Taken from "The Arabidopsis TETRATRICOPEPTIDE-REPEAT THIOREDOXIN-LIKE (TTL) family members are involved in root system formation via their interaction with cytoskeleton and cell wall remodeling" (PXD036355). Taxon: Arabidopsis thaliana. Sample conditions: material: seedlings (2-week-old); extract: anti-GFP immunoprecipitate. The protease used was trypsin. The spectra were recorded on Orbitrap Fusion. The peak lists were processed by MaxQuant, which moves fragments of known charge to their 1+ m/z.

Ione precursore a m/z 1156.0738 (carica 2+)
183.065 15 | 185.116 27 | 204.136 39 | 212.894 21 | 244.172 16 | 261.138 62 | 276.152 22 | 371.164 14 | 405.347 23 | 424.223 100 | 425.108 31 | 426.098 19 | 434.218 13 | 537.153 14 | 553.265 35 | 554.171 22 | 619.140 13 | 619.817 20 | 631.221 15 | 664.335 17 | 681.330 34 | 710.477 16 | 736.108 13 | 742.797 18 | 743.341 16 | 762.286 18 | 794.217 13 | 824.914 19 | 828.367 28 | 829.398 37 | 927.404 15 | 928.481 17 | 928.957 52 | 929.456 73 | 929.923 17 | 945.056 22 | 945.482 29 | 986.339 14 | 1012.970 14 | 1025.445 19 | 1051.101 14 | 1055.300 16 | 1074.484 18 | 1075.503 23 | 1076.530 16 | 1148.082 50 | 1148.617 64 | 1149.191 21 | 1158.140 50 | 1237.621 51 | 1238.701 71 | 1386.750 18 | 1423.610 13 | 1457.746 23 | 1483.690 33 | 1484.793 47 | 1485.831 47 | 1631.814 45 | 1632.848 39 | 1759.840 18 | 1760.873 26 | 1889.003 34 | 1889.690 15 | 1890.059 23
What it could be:
* IVKDFREYADFVFQEYGGK, 0.90
PTMs: none
Formula: C109H155N25O31
Error: +0.4 ppm
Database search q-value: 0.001
Measured neutral mass: 2310.133 Da
Order not fixed by the main ion series: I1-E7, Y8-D10, F11-V12, Y16-G17, G18-K19
Explained peaks: 204.136 = y2+ | 424.223 = y4+ | 553.265 = y5+ | 681.330 = y6+ | 828.367 = y7+ | 1074.484 = y9+ | 1423.610 = y12+ | 1237.621 = b10+ | 1075.503 = y9+ M+1